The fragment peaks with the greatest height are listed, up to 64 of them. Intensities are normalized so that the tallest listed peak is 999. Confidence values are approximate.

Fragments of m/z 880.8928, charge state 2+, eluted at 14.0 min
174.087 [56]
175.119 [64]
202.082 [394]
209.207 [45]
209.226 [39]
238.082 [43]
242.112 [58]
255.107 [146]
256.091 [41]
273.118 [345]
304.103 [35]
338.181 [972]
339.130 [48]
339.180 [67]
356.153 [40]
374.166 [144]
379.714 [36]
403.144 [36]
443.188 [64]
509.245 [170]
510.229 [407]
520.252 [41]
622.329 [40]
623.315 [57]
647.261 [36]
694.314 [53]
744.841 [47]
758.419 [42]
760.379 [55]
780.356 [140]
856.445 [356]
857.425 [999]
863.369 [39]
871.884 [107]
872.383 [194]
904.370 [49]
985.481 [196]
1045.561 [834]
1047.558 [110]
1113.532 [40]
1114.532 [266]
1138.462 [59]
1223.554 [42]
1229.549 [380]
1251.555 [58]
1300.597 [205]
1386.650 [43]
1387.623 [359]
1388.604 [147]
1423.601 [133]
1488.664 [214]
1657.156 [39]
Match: NSATSADEQPHIGN(+0.98)YR
Reliability: 99%
Runners-up: none in contention
Modifications: deamidation on N14 | Calculated mass: 1759.7762 Da | Matched intensity: 74% | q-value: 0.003 | Protein: Serine/threonine-protein kinase MARK2 (MARK2, Q7KZI7) | Residues: 39-54 | Organism: Homo sapiens
Identified fragments: {"175.119": "y1", "338.181": "y2", "510.229": "y4", "623.315": "y5", "760.379": "y6", "857.425": "y7", "985.481": "y8", "1114.532": "y9", "1229.549": "y10", "1300.597": "y11", "1387.623": "y12", "694.314": "y12++", "1488.664": "y13", "744.841": "y13++", "780.356": "y14++", "202.082": "b2", "273.118": "b3", "374.166": "b4", "647.261": "b7", "904.370": "b9", "1138.462": "b11", "1251.555": "b12", "1423.601": "b14", "255.107": "b3-H2O", "256.091": "b3-NH3", "356.153": "b4-H2O", "443.188": "b5-H2O", "174.087": "a2", "1223.554": "a12", "871.884": "p-H2O++", "872.383": "p-NH3++", "403.144": "internal SADE", "520.252": "internal PHIGN(+0.98)"}

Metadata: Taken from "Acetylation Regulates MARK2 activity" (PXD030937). The specimen is from Homo sapiens. Sample details: strain: 293A; material: immunopurified MARK2 gel band from transfected cells; genotype: MARK2-K82R (kinase inactive) overexpression. The proteins were cleaved with trypsin. Acquired on Q Exactive HF with HCD.